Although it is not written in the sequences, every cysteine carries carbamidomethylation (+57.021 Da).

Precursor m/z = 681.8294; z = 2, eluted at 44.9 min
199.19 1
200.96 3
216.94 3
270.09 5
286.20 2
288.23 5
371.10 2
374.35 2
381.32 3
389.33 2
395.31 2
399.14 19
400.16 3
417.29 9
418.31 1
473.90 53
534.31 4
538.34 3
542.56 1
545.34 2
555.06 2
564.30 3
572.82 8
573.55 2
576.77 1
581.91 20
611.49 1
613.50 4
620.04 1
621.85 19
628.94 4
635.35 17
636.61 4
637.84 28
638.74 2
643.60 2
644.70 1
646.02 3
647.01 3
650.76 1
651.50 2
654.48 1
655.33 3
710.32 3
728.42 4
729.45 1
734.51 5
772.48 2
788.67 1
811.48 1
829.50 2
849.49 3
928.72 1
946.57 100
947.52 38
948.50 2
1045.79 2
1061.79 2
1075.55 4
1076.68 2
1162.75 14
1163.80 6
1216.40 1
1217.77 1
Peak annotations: 374.35 [y3 +NIK], 534.31 [y4 +C], 635.35 [y5 +T], 734.51 [y6 +V], 849.49 [y7 +D], 946.57 [y8 +P], 473.90 [y8 2+], 538.34 [y9 2+ +E], 1162.75 [y10 +S], 581.91 [y10 2+], 288.23 [b3 +SLS], 417.29 [b4 +E], 728.42 [b7 +PDV], 829.50 [b8 +T], 572.82 [y10-H2O 2+], 270.09 [b3-H2O], 399.14 [b4-H2O], 710.32 [b7-H2O], 400.16 [b4-H2O iso1], 418.31 [b4 iso1], 729.45 [b7 iso1], 947.52 [y8 iso1], 1163.80 [y10 iso1]
Possible sequences:
  SLSEPDVTCNIK 99%
Modifications: only the fixed ones | Chemical formula: C56H95N15O22S | Bond coverage: 8 of 11 | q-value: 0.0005 | Protein: VWFD domain-containing protein (MUC5ACL, A0A8V0ZTK4) | Position in protein: 674-685 | Taxon: Gallus gallus | Observed mass: 1361.644 Da

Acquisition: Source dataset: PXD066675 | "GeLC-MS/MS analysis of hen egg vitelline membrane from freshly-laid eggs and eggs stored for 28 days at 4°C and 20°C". organism=Gallus gallus. Experimental condition: strain: Lohmann Tradition laying hens; material: egg vitelline membrane; time: 28 days storage; treatment: storage at 20 °C. Proteolysis: trypsin. Acquisition instrument: LTQ Orbitrap Velos. Fragment masses are of low resolution, good to about 0.5 m/z.